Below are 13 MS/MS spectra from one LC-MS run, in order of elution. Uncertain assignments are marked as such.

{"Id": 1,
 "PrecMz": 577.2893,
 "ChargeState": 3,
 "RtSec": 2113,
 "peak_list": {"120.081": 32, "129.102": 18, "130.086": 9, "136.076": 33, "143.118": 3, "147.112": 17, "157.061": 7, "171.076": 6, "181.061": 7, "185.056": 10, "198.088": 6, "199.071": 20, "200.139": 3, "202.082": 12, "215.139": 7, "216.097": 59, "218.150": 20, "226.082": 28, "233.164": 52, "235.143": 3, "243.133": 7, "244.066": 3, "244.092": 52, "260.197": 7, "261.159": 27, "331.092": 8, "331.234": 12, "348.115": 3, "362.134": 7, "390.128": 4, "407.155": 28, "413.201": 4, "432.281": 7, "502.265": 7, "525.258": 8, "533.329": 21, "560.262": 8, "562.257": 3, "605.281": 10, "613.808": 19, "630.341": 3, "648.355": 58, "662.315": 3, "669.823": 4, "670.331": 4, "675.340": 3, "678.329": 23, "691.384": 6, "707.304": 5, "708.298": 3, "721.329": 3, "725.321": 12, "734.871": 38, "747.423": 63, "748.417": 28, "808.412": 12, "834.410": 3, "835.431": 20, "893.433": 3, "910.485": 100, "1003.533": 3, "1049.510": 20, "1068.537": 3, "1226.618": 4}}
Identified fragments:
147.112: y1 +K
218.150: y2 +A
331.234: y3 +I
691.384: y6 +LC[+57.0215]S
835.431: y8 +SG
1003.533: y10 +PA
502.265: y10++
202.082: b2 +SN
725.321: b7
129.102: y1-H2O
130.086: y1-NH3
200.139: y2-H2O
669.823: y13-H2O++
185.056: b2-NH3
707.304: b7-H2O
708.298: b7-NH3
670.331: y13-H2O++ isotope
Best candidate: SNLGHSEPASGLC[+57.0215]SIAK picked at isotope +2 (prob. 99%)
Modified residues: carbamidomethylation on C13 | Formula: C71H118N22O26S | Protein: Fatty acid synthase (A0A7M7H896) | Neutral mass: 1728.846 Da (M+2 peak)

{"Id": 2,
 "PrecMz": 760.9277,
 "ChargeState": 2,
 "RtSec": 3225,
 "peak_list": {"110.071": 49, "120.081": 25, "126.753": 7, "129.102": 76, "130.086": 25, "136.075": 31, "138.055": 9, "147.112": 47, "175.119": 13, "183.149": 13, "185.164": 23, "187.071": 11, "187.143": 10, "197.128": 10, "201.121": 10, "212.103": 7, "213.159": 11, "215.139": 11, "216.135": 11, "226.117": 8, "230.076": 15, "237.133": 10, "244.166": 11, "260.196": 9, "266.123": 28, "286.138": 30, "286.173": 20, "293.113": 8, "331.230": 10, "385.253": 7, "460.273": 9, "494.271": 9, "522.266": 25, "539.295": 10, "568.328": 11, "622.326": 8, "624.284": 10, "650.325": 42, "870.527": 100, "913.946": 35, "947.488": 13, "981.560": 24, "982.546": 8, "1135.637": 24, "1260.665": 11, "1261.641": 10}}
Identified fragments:
147.112: y1 +K
260.196: y2 +L
331.230: y3 +A
460.273: y4 +E
870.527: y8
1135.637: y10 +HQ
568.328: y10++
187.071: b2 +GE
286.138: b3 +V
522.266: b5 +VH
650.325: b6 +Q
947.488: b9 +PSL
1260.665: b12 +IEA
129.102: y1-H2O
130.086: y1-NH3
981.560: y9-NH3
622.326: b12-NH3++
494.271: a5
201.121: int. SL
226.117: int. QP
237.133: int. VH
266.123: int. HQ
110.071: immonium H
Best candidate: GEVVHQPSLIEALK picked at isotope +1 (prob. 99%)
Modified residues: none | Formula: C68H114N18O21 | Protein: Glyoxylate reductase/hydroxypyruvate reductase (A0A7M7LR87) | Neutral mass: 1519.841 Da (M+1 peak)

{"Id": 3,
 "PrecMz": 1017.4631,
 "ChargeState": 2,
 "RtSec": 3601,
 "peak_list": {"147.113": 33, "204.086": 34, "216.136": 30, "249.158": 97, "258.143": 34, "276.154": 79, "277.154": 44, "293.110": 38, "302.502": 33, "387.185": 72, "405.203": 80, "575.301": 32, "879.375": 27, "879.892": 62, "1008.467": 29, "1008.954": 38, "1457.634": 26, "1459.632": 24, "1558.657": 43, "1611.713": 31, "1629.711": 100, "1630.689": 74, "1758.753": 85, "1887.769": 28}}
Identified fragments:
147.113: y1 +K
276.154: y2 +E
405.203: y3 +E
575.301: y5 +AV
1457.634: y13
1558.657: y14 +T
879.375: y16++ +QA
277.154: b2 +YI
1459.632: b13
1629.711: b15 +AV
1758.753: b16 +E
258.143: y2-H2O
387.185: y3-H2O
1611.713: b15-H2O
249.158: a2
1008.467: parent-H2O++
1008.954: parent-NH3++
Best candidate: YIQATDLSEASEEAVEEK and a sodium ion in place of a proton (+21.982 Da), position not fixed by the fragments (prob. 40%)
Neutral mass: 2032.912 Da

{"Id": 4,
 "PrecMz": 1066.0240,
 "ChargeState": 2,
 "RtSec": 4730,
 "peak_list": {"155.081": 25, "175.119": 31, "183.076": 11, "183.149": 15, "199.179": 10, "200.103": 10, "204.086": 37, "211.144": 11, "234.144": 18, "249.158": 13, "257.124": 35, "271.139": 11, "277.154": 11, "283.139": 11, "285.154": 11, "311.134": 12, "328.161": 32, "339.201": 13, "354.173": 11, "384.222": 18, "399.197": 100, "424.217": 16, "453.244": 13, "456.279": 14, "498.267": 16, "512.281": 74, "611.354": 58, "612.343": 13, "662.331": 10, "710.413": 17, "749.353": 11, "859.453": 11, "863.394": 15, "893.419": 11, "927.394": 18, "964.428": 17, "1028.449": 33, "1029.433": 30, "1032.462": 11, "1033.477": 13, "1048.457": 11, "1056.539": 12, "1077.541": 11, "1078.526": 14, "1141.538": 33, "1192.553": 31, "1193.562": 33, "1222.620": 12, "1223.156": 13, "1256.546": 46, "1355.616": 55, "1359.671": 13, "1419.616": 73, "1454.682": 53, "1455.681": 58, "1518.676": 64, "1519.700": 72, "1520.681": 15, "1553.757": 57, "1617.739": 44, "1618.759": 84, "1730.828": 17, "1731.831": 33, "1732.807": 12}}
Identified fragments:
175.119: y1 +R
927.394: y7
1028.449: y8 +T
1141.538: y9 +I
1256.546: y10 +D
1419.616: y11 +Y
1518.676: y12 +V
1617.739: y13 +V
1730.828: y14 +I
257.124: b3 +GAQ
328.161: b4 +A
399.197: b5 +A
512.281: b6 +I
611.354: b7 +V
710.413: b8 +V
749.353: y6-CH4SO
863.394: y7-CH4SO
1192.553: y10-CH4SO
1355.616: y11-CH4SO
1454.682: y12-CH4SO
1553.757: y13-CH4SO
311.134: b4-NH3
200.103: int. AQ
271.139: int. AQA
384.222: int. QAAI
1193.562: y10-CH4SO isotope
1455.681: y12-CH4SO isotope
1731.831: y14 isotope
Best candidate: GAQAAIVVYDITNQDTFM[+15.9949]R picked at isotope +2 (prob. 99%)
Modified residues: oxidation on M18 | Formula: C92H145N25O31S | Protein: small monomeric GTPase (100119168, A0A7M7QR60) | Neutral mass: 2130.033 Da (M+2 peak)

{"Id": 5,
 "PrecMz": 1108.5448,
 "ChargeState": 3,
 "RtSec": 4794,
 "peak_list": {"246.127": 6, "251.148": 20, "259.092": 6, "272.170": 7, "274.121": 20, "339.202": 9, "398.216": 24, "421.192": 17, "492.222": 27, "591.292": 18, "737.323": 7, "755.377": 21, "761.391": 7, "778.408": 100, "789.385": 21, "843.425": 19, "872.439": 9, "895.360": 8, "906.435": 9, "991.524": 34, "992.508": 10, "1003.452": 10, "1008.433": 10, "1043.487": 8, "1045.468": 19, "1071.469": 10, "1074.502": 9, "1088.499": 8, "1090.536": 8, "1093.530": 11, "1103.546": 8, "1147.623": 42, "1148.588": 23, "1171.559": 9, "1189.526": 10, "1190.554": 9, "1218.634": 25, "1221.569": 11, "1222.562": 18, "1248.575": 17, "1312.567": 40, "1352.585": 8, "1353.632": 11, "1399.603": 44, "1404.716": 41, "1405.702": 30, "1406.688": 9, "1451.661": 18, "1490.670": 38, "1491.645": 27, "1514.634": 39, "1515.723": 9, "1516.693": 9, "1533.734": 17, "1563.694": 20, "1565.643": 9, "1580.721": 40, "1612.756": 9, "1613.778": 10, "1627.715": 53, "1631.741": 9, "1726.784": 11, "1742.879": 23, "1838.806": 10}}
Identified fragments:
778.408: y7
991.524: y9 +NV
1147.623: y11 +GV
1218.634: y12 +A
1404.716: y14 +GE
1742.879: y17 +PIQ
843.425: b7
1003.452: b8 +C[+57.0215]
1074.502: b9 +A
1221.569: b10 +F
1451.661: b12 +MV
1580.721: b13 +E
1088.499: b19++
761.391: y7-NH3
1515.723: y15-NH3
1563.694: b13-NH3
339.202: int. PIQ
1222.562: b10 isotope
Best candidate: FKENPNIC[+57.0215]AFMVEPIQGEAGVNVPSNGYLK picked at isotope +1 (prob. 65%); alternatively FKENPNIC[+57.0215]AFMVEPIQ[+0.9840]GEAGVNVPSNGYLK (prob. 20%)
A deamidated peptide is hard to tell from a heavier isotope of the unmodified one.
Protein: Ornithine aminotransferase (A0A7M7G4M8) | Neutral mass: 3322.613 Da (M+1 peak)

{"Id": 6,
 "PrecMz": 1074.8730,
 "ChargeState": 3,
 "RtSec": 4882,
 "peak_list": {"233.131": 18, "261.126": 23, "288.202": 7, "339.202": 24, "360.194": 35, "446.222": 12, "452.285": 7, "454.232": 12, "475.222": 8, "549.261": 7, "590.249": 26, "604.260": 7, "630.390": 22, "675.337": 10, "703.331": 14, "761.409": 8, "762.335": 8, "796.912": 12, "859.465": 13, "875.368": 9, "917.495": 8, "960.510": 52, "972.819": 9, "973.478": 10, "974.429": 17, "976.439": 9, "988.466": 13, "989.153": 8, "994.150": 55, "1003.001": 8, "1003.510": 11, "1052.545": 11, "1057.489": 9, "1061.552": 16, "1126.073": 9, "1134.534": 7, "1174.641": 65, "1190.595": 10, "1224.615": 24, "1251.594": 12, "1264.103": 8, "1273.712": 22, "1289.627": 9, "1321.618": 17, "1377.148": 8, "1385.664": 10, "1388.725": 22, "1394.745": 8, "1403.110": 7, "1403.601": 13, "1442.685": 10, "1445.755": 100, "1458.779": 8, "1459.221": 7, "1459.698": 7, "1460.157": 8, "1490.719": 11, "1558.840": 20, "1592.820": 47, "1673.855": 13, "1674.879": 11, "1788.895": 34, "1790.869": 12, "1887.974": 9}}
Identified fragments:
549.261: y5
761.409: y7 +LV
917.495: y9 +GV
1061.552: y11 +GS
1224.615: y12 +Y
1592.820: y16
796.912: y16++
1003.001: y19++ +QFH
1052.545: y20++ +V
1126.073: y21++ +F
1190.595: y22++ +E
1264.103: y23++ +M[+15.9949]
1321.618: y24++ +D
1385.664: y25++ +Q
1490.719: y27++ +PL
994.150: y27+++
339.202: b4
452.285: b5 +L
1289.627: y24-CH4SO++
1377.148: y25-NH3++
1003.510: y19++ isotope
Best candidate: AGLPLQDM[+15.9949]EFVQFHPTGIYGSGVLVTEGSR picked at isotope +1 (prob. 99%)
Modified residues: oxidation on M8 | Formula: C144H221N37O45S | Protein: Succinate dehydrogenase [ubiquinone] flavoprotein subunit, mitochondrial (A0A7M7GB52) | Neutral mass: 3221.597 Da (M+1 peak)

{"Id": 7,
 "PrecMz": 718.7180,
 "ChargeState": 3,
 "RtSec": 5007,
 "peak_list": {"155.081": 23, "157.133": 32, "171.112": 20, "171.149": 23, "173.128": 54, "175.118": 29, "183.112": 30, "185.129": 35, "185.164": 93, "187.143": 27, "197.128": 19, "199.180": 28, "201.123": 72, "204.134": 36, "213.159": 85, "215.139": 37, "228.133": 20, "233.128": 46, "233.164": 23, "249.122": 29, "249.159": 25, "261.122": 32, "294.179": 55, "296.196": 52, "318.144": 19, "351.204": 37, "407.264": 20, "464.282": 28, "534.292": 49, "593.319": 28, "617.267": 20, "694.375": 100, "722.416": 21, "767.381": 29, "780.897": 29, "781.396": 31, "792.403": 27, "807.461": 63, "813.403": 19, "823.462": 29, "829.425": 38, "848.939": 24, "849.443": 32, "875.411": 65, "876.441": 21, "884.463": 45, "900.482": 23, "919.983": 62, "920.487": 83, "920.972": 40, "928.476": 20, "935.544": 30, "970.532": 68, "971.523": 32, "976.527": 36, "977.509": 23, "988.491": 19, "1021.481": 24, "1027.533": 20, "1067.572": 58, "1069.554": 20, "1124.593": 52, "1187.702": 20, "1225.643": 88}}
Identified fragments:
204.134: y2 +GK
351.204: y3 +F
464.282: y4 +I
593.319: y5 +E
694.375: y6 +T
807.461: y7 +I
970.532: y8 +Y
1067.572: y9 +P
534.292: y9++
1124.593: y10 +G
1225.643: y11 +T
1027.533: y19++
213.159: b2 +VL
829.425: b8
928.476: b9 +V
813.403: y15-NH3++
185.164: a2
318.144: int. GPY
Best candidate: VLINAM[+15.9949]NGVTGPYITEIFGK picked at isotope +1 (prob. 99%)
Modified residues: oxidation on M6 | Formula: C98H157N23O29S | Protein: phosphoglucomutase (alpha-D-glucose-1,6-bisphosphate-dependent) (100124235, A0A7M7LMW8) | Neutral mass: 2153.132 Da (M+1 peak)

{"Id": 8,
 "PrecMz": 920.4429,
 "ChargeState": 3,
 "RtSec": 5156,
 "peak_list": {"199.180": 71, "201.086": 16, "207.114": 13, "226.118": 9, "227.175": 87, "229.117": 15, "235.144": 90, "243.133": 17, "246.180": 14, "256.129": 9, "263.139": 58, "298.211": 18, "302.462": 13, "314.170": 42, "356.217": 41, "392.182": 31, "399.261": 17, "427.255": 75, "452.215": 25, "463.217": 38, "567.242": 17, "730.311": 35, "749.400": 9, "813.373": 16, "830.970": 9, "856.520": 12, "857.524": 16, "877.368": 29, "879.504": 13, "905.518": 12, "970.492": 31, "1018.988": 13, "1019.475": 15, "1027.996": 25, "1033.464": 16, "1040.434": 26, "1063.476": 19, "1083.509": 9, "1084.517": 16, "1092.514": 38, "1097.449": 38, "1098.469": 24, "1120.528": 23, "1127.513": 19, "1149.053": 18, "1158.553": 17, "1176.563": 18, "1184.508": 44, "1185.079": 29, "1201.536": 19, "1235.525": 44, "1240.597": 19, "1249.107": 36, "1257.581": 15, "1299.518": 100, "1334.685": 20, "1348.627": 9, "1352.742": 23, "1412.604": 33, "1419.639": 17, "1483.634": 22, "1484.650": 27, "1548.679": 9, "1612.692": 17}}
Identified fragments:
246.180: y2 +VK
970.492: y18++
1027.996: y19++ +D
1092.514: y20++ +E
1149.053: y21++ +I
1249.107: y23++ +EA
263.139: b2 +YV
392.182: b3 +E
463.217: b4 +A
1018.988: y19-H2O++
1019.475: y19-NH3++
1083.509: y20-H2O++
1240.597: y23-NH3++
235.144: a2
314.170: int. EAI
Best candidate: YVEAIEDVPSGNIC[+57.0215]GLVGVDQFLVK + a calcium ion in place of two protons (+37.947 Da) (site open) (prob. 35%)
Neutral mass: 2758.307 Da

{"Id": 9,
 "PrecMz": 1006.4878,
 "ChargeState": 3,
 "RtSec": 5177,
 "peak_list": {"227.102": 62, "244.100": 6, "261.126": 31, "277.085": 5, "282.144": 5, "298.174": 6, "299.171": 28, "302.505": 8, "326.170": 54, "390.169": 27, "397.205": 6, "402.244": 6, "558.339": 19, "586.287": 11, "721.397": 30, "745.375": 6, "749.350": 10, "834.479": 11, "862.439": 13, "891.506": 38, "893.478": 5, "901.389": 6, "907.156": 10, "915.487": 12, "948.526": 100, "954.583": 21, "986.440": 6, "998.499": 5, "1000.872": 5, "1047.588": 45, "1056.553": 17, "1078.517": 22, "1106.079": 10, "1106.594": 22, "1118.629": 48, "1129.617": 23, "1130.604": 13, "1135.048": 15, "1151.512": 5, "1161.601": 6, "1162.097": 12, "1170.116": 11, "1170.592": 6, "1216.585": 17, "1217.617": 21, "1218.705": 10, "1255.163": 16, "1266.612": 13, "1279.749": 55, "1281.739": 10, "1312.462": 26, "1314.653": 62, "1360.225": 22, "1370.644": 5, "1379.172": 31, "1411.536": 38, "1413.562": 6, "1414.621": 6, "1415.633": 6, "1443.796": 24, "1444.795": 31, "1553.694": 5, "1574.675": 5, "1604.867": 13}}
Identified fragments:
402.244: y3 +LNR
558.339: y5 +GV
721.397: y6 +Y
834.479: y7 +I
891.506: y8 +G
948.526: y9 +G
1047.588: y10 +V
1118.629: y11 +A
1443.796: y14 +PEV
998.499: y18++
1078.517: y19++ +C[+57.0215]
1135.048: y20++ +L
1216.585: y21++ +Y
1314.653: y23++ +PV
1379.172: y24++ +E
261.126: b2 +LM[+15.9949]
390.169: b3 +E
586.287: b5 +PV
749.350: b6 +Y
862.439: b7 +L
1414.621: b11
1574.675: b12 +C[+57.0215]
1370.644: y24-NH3++
326.170: b3-CH4SO
227.102: int. EP
277.085: int. M[+15.9949]E
397.205: int. PEVA
1415.633: b11 isotope
1444.795: y14 isotope
Best candidate: LM[+15.9949]EPVYLC[+57.0215]EIQC[+57.0215]PEVAVGGIYGVLNR with a sodium ion in place of a proton (+21.982 Da) (unlocalised) (prob. 90%)
Protein: Tr-type G domain-containing protein (A0A7M7G7I0) | Neutral mass: 3016.442 Da

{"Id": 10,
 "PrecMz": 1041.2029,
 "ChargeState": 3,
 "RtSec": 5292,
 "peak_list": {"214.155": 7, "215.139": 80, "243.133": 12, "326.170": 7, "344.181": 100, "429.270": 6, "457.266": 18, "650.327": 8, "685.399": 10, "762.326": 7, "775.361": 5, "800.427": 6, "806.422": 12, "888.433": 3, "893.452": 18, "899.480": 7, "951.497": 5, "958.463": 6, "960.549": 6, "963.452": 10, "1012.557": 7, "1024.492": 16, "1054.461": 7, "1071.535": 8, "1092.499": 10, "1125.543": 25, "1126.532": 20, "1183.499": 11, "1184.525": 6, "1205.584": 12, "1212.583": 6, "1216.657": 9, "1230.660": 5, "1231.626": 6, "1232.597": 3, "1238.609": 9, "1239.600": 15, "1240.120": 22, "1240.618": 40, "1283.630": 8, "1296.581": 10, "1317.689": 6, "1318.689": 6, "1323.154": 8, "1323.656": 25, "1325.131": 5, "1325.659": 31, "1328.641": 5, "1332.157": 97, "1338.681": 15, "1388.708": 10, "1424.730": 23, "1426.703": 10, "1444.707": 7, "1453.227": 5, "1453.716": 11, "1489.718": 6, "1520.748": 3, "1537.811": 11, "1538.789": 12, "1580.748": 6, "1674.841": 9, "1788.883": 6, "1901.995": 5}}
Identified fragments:
650.327: y5
806.422: y7 +GV
893.452: y8 +S
1024.492: y9 +M
1125.543: y10 +T
1238.609: y11 +L
1325.659: y12 +S
1424.730: y13 +V
1537.811: y14 +L
1674.841: y15 +H
1788.883: y16 +N
1901.995: y17 +L
951.497: y17++
1240.120: y22++
1283.630: y23++ +S
1332.157: y24++ +P
1388.708: y25++ +L
1453.227: y26++ +E
215.139: b2 +TL
344.181: b3 +E
457.266: b4 +L
1231.626: y22-NH3++
1323.154: y24-H2O++
1323.656: y24-NH3++
1444.707: y26-NH3++
326.170: b3-H2O
429.270: a4
243.133: int. LE
1240.618: y22++ isotope
1453.716: y26++ isotope
Best candidate: TLELPSPTYTDLNHLVSLTMSGVTTC[+57.0215]LR picked at isotope +2 (prob. 99%)
Modified residues: carbamidomethylation on C26 | Formula: C135H223N35O45S2 | Protein: Tubulin beta chain (100113958, A0A7M7LMH5) | Neutral mass: 3120.587 Da (M+2 peak)

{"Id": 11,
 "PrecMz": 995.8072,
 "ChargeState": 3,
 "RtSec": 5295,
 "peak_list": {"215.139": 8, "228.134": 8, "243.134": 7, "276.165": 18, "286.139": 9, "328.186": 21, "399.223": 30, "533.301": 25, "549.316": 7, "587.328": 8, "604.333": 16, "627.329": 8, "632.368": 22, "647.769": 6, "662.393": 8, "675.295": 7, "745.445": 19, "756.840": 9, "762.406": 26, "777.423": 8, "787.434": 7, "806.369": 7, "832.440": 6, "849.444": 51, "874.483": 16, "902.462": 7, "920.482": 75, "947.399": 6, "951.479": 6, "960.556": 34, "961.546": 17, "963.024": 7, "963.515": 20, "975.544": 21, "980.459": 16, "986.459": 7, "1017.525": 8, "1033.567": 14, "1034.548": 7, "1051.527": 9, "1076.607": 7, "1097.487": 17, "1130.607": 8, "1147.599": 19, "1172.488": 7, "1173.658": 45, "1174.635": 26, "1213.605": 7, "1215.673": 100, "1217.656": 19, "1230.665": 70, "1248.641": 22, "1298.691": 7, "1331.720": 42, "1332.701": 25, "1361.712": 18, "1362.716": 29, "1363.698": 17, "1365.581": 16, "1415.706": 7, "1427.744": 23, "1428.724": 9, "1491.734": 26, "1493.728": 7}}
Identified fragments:
276.165: y2 +TR
604.333: y5 +SLQ
762.406: y7 +GT
849.444: y8 +S
920.482: y9 +A
1033.567: y10 +I
1147.599: y11 +N
1248.641: y12 +T
1361.712: y13 +L
947.399: b8
1365.581: b12
902.462: y9-H2O
1230.665: y12-H2O
1130.607: y21-H2O++
1362.716: y13 isotope
Best candidate: NDTNC[+57.0215]TLQFEAAWALTNIASGTSLQTR picked at isotope +2 (prob. 70%); alternatively NDTN[+0.9840]C[+57.0215]TLQFEAAWALTNIASGTSLQTR picked at isotope +1 (prob. 5%); alternatively N[+0.9840]DTNC[+57.0215]TLQFEAAWALTNIASGTSLQTR picked at isotope +1 (prob. 5%)
A deamidated peptide is hard to tell from a heavier isotope of the unmodified one.
Protein: Importin subunit alpha (100115840, A0A7M7G5U8) | Neutral mass: 2984.400 Da (M+2 peak)

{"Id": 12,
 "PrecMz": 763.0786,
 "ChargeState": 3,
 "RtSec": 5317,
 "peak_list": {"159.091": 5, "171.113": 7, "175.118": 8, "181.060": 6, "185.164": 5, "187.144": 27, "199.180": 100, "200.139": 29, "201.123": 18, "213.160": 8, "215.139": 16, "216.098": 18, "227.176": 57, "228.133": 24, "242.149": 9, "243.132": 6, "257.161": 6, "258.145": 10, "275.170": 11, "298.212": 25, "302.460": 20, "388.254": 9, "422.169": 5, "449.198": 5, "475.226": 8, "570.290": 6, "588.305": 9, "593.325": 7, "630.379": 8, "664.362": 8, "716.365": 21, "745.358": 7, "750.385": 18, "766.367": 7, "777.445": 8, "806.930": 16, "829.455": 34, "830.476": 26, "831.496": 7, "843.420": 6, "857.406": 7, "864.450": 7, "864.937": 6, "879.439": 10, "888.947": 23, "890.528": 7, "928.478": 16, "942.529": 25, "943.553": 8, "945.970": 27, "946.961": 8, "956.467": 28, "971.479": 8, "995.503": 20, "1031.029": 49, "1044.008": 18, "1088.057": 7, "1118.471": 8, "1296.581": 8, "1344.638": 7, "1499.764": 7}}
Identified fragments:
275.170: y2 +QK
388.254: y3 +I
630.379: y5 +LE
1499.764: y14
750.385: y14++
806.930: y15++ +L
864.450: y16++ +D
945.970: y17++ +Y
995.503: y18++ +V
1031.029: y19++ +A
227.176: b2 +II
298.212: b3 +A
1344.638: b13
257.161: y2-H2O
258.145: y2-NH3
199.180: a2
216.098: int. GGT
228.133: int. LGG
449.198: int. AVYD
Best candidate: IIAVYDLGGGTFDISILEIQK with a sodium ion in place of a proton (+21.982 Da) (unlocalised) (prob. 90%)
Protein: Heat shock 70 kDa protein cognate 5 (A0A7M7LL53) | Neutral mass: 2286.214 Da

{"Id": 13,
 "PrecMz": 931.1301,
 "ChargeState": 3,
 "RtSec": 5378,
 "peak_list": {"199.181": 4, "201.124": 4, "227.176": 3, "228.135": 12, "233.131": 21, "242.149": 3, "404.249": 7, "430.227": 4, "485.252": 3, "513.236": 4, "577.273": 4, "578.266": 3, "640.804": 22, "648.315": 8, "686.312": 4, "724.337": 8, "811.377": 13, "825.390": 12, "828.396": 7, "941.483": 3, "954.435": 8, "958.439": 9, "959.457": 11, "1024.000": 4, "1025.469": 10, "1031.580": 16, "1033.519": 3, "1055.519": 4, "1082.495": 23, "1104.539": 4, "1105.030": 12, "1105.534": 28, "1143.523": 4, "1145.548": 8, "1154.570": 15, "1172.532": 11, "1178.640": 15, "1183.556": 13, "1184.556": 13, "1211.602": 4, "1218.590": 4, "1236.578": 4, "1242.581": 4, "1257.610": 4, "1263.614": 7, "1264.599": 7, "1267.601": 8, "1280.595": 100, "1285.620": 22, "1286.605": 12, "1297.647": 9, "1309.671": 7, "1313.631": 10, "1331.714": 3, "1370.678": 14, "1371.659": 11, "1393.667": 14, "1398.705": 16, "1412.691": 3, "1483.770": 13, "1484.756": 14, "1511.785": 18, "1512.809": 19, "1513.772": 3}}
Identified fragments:
577.273: y5
724.337: y6 +F
825.390: y7 +T
954.435: y8 +E
513.236: y9++ +A
1082.495: y10 +G
1183.556: y11 +T
1280.595: y12 +P
640.804: y12++
1393.667: y13 +L
959.457: y17++
1105.030: y19++ +YQ
1154.570: y20++ +V
1025.469: b10
1172.532: b11 +F
1285.620: b12 +L
1398.705: b13 +I
1511.785: b14 +L
1145.548: y20-H2O++
1267.601: b12-H2O
199.181: int. LI-CO
227.176: int. LI
1105.534: y19++ isotope
1184.556: y11 isotope
Best candidate: AAGNGLVYQEFLILPTGAETFAEAMR plus a sodium ion in place of a proton (+21.982 Da), site not determined (prob. 90%)
Protein: Enolase (A0A7M7H5E7) | Neutral mass: 2790.368 Da

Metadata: Species of origin: Nasonia vitripennis. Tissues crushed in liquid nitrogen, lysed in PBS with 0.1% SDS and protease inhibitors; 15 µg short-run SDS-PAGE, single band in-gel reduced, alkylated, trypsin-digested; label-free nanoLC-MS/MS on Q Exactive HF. Protease used: trypsin. The instrument was Q Exactive HF.